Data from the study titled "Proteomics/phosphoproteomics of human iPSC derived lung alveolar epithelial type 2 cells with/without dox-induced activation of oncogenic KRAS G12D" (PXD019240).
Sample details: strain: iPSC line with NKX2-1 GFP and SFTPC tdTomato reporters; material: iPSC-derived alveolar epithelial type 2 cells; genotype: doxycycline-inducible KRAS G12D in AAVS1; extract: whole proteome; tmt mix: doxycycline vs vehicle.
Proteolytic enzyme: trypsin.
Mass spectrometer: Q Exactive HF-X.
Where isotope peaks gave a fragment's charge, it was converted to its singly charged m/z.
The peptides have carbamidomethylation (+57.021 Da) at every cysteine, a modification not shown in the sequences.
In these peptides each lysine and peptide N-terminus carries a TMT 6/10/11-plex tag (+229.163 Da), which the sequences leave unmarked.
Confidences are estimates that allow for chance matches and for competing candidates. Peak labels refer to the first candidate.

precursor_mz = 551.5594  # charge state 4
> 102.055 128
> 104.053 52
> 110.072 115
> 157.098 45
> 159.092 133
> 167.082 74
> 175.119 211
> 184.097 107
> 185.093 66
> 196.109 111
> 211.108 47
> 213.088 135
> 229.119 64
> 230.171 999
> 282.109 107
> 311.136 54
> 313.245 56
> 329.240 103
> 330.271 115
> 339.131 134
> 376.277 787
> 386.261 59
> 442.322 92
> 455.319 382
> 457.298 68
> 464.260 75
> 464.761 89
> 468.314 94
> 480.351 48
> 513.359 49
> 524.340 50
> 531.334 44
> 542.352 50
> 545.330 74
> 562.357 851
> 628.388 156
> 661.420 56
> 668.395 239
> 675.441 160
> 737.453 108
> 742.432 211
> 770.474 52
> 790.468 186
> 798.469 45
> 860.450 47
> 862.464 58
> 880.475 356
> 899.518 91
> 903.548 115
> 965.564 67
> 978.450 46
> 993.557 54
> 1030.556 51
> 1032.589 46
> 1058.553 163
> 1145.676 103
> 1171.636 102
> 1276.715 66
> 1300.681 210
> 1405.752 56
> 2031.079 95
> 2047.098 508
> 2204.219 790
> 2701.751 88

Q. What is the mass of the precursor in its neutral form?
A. 2202.208 Da, i.e. (m/z − 1.00728) × 4.

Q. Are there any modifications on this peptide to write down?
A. Modifications to report: none.

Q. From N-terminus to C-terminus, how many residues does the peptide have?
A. 14 residues in total.

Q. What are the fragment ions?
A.
102.055: imm E
104.053: imm M
175.119: y1+
230.171: intact tag
329.240: b1+
464.260: b6++
464.761: b6++ M+1
468.314: b2-NH3+
661.420: y3+
770.474: a5+
790.468: y4+
798.469: b5+
903.548: y5+
1030.556: a7+
1032.589: y6+
1058.553: b7+
1145.676: y7+
1171.636: b8+
1276.715: y8+
1300.681: b9+
1405.752: y9+

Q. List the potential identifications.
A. VRPSEEMLELEKER, 0.99

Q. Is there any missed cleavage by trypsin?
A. The chain stayed uncut after K12, which makes 1.

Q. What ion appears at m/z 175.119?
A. It is y1+ at m/z 175.119: the last residue (R), charge 1+.

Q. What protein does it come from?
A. PALM2-AKAP2 fusion protein (PALM2AKAP2, Q9Y2D5), residues 440 to 453.

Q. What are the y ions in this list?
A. y1, y3, y4, y5, y6, y7, y8 and y9.